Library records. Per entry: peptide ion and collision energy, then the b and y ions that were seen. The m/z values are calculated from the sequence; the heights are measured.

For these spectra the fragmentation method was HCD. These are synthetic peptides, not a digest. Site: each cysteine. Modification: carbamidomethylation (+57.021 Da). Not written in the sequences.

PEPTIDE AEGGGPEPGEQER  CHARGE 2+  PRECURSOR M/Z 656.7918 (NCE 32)
(715.337,100) = y6
(941.432,23) = y8
(1112.497,20) = y11
(201.087,14) = b2
(471.220,12) = y8²⁺
(998.454,10) = y9
(358.172,9) = y6²⁺
(499.731,6) = y9²⁺
(618.284,6) = y5
(175.119,5) = y1
(432.220,5) = y3
(556.752,5) = y11²⁺
(844.380,5) = y7
(258.108,4) = b3
(598.247,4) = b7
(1055.475,4) = y10
(315.130,3) = b4
(304.162,2) = y2
(372.151,2) = b5
(469.204,2) = b6
(561.263,2) = y4

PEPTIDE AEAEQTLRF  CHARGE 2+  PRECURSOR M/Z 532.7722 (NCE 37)
(864.457,100) = y7
(201.087,83) = b2
(664.378,54) = y5
(793.420,36) = y6
(536.319,33) = y4
(272.124,15) = b3
(322.187,15) = y2
(435.271,14) = y3
(166.086,12) = y1
(993.500,4) = y8
(401.167,2) = b4

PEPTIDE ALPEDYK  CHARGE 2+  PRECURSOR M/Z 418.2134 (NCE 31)
(651.298,100) = y5
(326.153,76) = y5²⁺
(310.176,71) = y2
(185.128,27) = b2
(147.113,25) = y1
(425.203,20) = y3
(554.246,18) = y4

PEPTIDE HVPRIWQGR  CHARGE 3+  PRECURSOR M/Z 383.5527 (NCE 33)
(456.762,100) = y7²⁺
(506.296,45) = y8²⁺
(237.135,21) = b2
(659.362,13) = y5
(546.278,10) = y4
(175.119,8) = y1
(360.199,7) = y3
(232.140,3) = y2
(408.235,3) = y6²⁺
(245.648,2) = b4²⁺

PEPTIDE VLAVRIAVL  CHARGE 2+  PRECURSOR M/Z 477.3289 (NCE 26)
(741.498,100) = y7
(213.160,31) = b2
(723.488,23) = b7
(822.556,19) = b8
(854.582,14) = y8
(132.102,13) = y1
(670.461,11) = y6
(231.170,9) = y2
(362.247,9) = b7²⁺
(284.197,5) = b3
(571.393,5) = y5
(652.450,3) = b6
(411.782,2) = b8²⁺
(539.366,2) = b5
(326.729,1) = b6²⁺
(427.795,1) = y8²⁺